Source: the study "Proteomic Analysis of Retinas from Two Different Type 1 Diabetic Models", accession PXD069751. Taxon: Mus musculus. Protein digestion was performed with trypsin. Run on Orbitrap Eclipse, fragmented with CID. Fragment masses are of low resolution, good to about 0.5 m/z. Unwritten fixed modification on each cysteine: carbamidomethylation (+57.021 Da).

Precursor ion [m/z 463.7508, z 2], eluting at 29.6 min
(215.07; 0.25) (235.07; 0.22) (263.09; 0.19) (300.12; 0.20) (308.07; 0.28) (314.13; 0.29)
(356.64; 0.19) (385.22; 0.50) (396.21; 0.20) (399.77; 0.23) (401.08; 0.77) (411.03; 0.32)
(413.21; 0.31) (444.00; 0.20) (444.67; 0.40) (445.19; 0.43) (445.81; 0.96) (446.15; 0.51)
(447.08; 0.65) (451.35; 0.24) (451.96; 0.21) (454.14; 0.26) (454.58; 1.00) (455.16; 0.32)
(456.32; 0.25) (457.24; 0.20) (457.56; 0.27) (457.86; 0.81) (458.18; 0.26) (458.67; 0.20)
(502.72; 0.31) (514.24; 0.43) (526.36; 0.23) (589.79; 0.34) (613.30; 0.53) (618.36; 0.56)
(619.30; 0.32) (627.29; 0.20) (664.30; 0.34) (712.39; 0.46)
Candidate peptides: {"DVVVLTSGH": 0.99}
Mods: none | Chemical formula: C40H67N11O14 | Precursor error: +0.2 ppm | Backbone bonds with an ion: 5 of 8 | Residues whose order the peaks leave open: D1-V2, S7-H9
Marked peaks: 215.07 [b2], 300.12 [y3], 314.13 [b3], 356.64 [y7(2+)], 401.08 [y4], 413.21 [b4], 454.58 [p-H2O(2+)], 514.24 [y5], 526.36 [b5], 613.30 [y6], 627.29 [b6], 712.39 [y7]